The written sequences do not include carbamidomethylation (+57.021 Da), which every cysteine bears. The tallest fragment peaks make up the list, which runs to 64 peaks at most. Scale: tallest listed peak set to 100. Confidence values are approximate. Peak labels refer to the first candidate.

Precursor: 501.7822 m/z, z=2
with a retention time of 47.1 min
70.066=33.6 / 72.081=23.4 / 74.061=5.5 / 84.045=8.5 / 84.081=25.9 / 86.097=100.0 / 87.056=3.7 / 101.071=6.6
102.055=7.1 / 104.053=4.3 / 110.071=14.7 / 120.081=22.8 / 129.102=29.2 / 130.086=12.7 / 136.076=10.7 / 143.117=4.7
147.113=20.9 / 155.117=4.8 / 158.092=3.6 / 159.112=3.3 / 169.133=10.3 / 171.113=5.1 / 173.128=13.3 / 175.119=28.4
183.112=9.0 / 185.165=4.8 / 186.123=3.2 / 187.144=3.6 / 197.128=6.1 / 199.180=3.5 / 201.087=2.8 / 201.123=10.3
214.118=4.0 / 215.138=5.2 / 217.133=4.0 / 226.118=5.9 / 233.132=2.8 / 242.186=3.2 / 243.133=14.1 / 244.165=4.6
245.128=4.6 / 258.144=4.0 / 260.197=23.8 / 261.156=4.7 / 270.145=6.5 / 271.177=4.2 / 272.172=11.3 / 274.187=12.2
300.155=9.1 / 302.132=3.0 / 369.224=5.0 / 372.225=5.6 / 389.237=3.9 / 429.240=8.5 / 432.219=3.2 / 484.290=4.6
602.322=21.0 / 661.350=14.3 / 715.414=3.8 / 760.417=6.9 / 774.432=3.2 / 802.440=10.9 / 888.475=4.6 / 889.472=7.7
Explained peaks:
- 175.119: y1
- 432.219: y3
- 602.322: y5
- 715.414: y6
- 802.440: y7
- 889.472: y8
- 201.123: b2
- 158.092: y1-17
- 183.112: b2-18
- 270.145: b3-18
- 173.128: a2
- 258.144: internal SIG
- 84.045: immonium E-18
- 86.097: immonium L/I
- 101.071: immonium Q
- 102.055: immonium E
Suggested sequence: LSSIGIQER (confidence 0.99)
Modified residues: none; Theoretical neutral mass: 1001.5506 Da; Precursor mass error: -0.7 ppm; Cleavages seen: 6 of 8; Organism: Mus musculus; Neutral mass: 1001.550 Da; Residues the ladder does not order: G5-I6, Q7-E8

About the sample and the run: organism=Mus musculus. The sample: material: whole brain; genotype: wild type (Grb2 fl/fl control). The digest was prepared with trypsin. The mass spectrometer used was Q Exactive Plus, with HCD as the fragmentation method.